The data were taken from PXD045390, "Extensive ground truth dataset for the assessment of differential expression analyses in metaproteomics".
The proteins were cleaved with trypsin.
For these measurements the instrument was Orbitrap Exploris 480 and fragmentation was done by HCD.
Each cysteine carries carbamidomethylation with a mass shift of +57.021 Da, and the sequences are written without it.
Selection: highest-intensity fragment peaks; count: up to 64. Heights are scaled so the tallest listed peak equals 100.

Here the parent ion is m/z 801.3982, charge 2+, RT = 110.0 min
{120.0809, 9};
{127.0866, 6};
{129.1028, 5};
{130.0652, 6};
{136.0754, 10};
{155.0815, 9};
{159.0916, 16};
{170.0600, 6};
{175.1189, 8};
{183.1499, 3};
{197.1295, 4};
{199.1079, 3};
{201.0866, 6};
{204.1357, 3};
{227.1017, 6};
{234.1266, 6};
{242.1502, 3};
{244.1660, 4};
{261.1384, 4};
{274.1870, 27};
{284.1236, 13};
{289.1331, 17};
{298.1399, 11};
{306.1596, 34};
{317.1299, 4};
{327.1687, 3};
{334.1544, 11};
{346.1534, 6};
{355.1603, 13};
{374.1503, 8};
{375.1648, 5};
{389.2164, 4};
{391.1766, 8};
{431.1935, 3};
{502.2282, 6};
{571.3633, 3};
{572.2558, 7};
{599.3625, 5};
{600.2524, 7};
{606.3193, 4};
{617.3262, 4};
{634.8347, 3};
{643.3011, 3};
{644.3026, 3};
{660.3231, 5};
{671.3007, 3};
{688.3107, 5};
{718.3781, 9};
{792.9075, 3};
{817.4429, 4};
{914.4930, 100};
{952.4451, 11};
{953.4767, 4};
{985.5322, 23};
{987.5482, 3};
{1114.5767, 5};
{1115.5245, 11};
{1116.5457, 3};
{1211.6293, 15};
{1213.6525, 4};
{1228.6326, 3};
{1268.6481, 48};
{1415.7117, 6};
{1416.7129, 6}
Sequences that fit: {"WFGPEAPVTLDDVR": 0.99}
Chemical formula: C74H108N18O22
Calculated monoisotopic mass: 1600.7886 Da
Error: -4.2 ppm
Bonds covered: 12 of 13
Order not shown by the fragments: L10-D11
Assignments: y8 914.4930, y12 1268.6481, a2 306.1596, y2 274.1870, y9 985.5322, W immonium 159.0916, y11 1211.6293, int(GPEA) 355.1603, int(GPE) 284.1236, b2 334.1544, int(PEA) 298.1399, y6 718.3781, F immonium 120.0809, int(GP) 155.0815, y1 175.1189, b3 391.1766, int(EA) 201.0866, y13 13C 1416.7129, int(GP-CO) 127.0866, int(PE) 227.1017, y13 1415.7117, b6 688.3107, y10 1114.5767, y11++ 606.3193, y5 617.3262, y3 389.2164, int(PV) 197.1295, y7 817.4429, y12++ 634.8347, int(FGPE) 431.1935, int(PE-CO) 199.1079